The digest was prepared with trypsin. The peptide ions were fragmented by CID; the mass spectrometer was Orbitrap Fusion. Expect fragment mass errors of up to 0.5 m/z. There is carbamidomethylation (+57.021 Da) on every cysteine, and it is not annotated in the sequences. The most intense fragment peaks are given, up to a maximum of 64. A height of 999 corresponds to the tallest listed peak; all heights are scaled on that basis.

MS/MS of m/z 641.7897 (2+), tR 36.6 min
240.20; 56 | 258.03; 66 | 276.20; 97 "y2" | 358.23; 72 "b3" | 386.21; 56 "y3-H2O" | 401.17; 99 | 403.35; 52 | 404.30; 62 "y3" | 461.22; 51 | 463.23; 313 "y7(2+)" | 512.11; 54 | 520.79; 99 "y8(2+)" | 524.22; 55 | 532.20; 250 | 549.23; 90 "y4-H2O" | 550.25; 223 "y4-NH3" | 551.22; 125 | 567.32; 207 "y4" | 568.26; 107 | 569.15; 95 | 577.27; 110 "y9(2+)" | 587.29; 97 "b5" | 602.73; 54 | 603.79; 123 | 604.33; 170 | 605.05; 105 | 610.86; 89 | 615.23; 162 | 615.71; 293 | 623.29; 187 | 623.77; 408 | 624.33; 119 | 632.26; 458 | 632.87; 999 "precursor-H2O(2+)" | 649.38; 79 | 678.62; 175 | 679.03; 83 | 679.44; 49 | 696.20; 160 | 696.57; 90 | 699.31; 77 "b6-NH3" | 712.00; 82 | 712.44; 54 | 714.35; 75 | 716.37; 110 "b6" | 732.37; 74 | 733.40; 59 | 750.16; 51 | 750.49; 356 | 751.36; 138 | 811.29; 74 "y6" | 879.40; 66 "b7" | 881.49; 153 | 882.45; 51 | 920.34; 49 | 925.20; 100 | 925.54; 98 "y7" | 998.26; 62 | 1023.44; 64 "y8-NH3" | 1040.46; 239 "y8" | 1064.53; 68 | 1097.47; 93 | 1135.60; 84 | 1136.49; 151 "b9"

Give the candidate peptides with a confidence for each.
1. [Formyl]-TLDNDEYKEK, fairly confident

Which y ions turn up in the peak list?
y2, y3, y4, y6, y7, y8 and y9.